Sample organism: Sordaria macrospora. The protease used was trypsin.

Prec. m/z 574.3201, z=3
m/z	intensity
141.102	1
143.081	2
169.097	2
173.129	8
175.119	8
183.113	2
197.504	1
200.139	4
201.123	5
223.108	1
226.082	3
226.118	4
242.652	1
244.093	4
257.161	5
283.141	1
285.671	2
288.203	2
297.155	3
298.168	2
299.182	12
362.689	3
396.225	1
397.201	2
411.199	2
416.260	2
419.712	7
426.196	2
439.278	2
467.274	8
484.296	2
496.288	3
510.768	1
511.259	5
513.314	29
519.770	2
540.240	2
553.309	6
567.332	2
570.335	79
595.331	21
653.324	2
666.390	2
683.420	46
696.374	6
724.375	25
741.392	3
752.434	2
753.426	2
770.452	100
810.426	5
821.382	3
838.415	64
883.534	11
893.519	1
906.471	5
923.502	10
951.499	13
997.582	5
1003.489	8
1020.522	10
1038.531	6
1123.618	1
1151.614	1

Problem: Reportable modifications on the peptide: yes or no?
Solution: No, there is none to report.

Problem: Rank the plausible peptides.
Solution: AARPAQENISLGPQIR
P(correct): 99%
Lower-ranked matches: nothing close

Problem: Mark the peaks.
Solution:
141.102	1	int. PA-CO
143.081	2	b2
169.097	2	int. PA
173.129	8	int. IS-CO
175.119	8	y1
183.113	2	int. IS-H2O
197.504	1	none
200.139	4	none
201.123	5	int. IS
223.108	1	none
226.082	3	int. EN-H2O
226.118	4	int. PQ
242.652	1	none
244.093	4	int. EN
257.161	5	y4^2+
283.141	1	int. GPQ
285.671	2	y5^2+
288.203	2	y2
297.155	3	int. PAQ
298.168	2	b6^2+
299.182	12	b3
362.689	3	b7^2+
396.225	1	int. LGPQ
397.201	2	none
411.199	2	b8-NH3^2+
416.260	2	y3
419.712	7	b8^2+
426.196	2	int. PAQE
439.278	2	a5
467.274	8	b5
484.296	2	none
496.288	3	y4-NH3
510.768	1	b10-H2O^2+
511.259	5	b10-NH3^2+
513.314	29	y4
519.770	2	b10^2+
540.240	2	int. PAQEN
553.309	6	y5-NH3
567.332	2	a6
570.335	79	y5
595.331	21	b6
653.324	2	int. PAQENI
666.390	2	y6-NH3
683.420	46	y6
696.374	6	a7
724.375	25	b7
741.392	3	none
752.434	2	y7-H2O
753.426	2	y7-NH3
770.452	100	y7
810.426	5	a8
821.382	3	b8-NH3
838.415	64	b8
883.534	11	y8
893.519	1	none
906.471	5	none
923.502	10	a9
951.499	13	b9
997.582	5	y9
1003.489	8	none
1020.522	10	b10-H2O
1038.531	6	b10
1123.618	1	a11
1151.614	1	b11

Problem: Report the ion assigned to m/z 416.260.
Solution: m/z 416.260 is assigned as y3, that is, the last 3 residues (QIR), charge 1+.

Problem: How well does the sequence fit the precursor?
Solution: Using the theoretical m/z of 574.3199, one obtains an error of +0.3 ppm.